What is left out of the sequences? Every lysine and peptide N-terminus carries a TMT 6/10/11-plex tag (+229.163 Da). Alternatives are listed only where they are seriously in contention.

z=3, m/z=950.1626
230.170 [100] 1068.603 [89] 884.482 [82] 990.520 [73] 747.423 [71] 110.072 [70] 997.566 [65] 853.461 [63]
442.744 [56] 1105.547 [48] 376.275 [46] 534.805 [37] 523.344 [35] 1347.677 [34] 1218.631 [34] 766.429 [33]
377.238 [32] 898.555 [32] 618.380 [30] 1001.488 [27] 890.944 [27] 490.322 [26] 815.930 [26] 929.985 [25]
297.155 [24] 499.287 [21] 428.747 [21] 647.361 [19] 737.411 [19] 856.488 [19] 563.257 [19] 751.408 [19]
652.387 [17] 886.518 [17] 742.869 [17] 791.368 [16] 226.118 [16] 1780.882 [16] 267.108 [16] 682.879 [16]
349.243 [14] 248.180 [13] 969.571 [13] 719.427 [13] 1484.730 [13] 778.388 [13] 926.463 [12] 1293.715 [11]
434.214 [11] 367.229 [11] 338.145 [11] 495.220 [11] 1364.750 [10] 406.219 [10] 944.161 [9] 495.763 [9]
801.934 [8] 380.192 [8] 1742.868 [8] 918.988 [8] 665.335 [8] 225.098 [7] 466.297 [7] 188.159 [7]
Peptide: FLQEHLAPQAHEIDHSNEFK
Match probability: 0.99
Intensity explained: 88%
Backbone bonds with an ion: 18 of 19
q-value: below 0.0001
Source protein: Isovaleryl-CoA dehydrogenase, mitochondrial (IVD, A0A5F5PP93)
Residues: 59-78
Measured neutral mass: 2847.466 Da
Order taken from the database: P8-Q9
Ion assignments:
m/z 110.072: imm. H
m/z 225.098: int(HS)
m/z 226.118: int(PQ)
m/z 230.170: intact tag
m/z 267.108: int(EH)
m/z 297.155: int(APQ)
m/z 338.145: int(AHE)
m/z 349.243: a1
m/z 376.275: y1
m/z 377.238: b1
m/z 380.192: int(EHL)
m/z 434.214: int(PQAH)
m/z 442.744: b5++
m/z 490.322: b2
m/z 495.220: int(HEID)
m/z 495.763: y6++
m/z 499.287: b6++
m/z 523.344: y2
m/z 534.805: b7++
m/z 563.257: int(PQAHE)
m/z 618.380: b3
m/z 647.361: b9++
m/z 652.387: y3
m/z 665.335: y9-H2O++
m/z 682.879: b10++
m/z 719.427: a4
m/z 742.869: y10++
m/z 747.423: b4
m/z 751.408: b11++
m/z 766.429: y4
m/z 778.388: y11++
m/z 815.930: b12++
m/z 853.461: y5
m/z 856.488: a5
m/z 884.482: b5
m/z 890.944: y13++
m/z 926.463: y14++
m/z 929.985: b14++
m/z 944.161: prec-H2O+++
m/z 969.571: a6
m/z 990.520: y6
m/z 997.566: b6
m/z 1068.603: b7
m/z 1105.547: y7
m/z 1218.631: y8
m/z 1293.715: b9
m/z 1347.677: y9
m/z 1364.750: b10
m/z 1484.730: y10
m/z 1780.882: y13

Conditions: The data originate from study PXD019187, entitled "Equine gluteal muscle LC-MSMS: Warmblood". The sample was obtained from Equus caballus. Sample details: strain: Warmblood; material: gluteus medius muscle; mixed groups: myofibrillar myopathy and control horses in one TMT10 set; extract: RIPA buffer protein extract, tryptic peptides. Digestion was done with trypsin. The peptides were measured on Q Exactive HF.